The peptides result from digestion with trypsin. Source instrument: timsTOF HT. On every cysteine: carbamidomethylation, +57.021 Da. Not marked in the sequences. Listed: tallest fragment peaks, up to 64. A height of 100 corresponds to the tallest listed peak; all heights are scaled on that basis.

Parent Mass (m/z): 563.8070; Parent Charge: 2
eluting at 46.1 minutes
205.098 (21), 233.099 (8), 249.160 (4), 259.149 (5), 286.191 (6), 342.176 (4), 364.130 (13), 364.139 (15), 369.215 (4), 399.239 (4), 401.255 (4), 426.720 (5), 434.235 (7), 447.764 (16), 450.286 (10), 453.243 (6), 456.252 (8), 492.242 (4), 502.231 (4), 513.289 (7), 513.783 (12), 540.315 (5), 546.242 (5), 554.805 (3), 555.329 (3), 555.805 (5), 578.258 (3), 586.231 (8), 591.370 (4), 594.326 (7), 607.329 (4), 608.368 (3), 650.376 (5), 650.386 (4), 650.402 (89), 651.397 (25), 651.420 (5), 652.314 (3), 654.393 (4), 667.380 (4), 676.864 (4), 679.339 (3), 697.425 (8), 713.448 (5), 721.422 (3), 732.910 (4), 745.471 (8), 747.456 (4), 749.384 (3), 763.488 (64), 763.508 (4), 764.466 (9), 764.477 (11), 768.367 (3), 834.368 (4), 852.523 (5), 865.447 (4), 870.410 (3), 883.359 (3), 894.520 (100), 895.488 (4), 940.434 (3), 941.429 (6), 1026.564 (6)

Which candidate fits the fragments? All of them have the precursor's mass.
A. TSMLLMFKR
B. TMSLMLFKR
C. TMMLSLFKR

Best fit: C
Ion types: b and y; matched: 2 for A, 5 for B and 8 for C.

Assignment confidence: 0.99
Annotated peaks:
894.520 → y7
650.402 → y5
763.488 → y6
447.764 → y7²⁺
364.139 → b3
450.286 → y3
745.471 → y6-H2O
233.099 → b2
513.289 → y8²⁺
286.191 → y2-NH3
546.242 → b5-H2O
554.805 → parent-H2O²⁺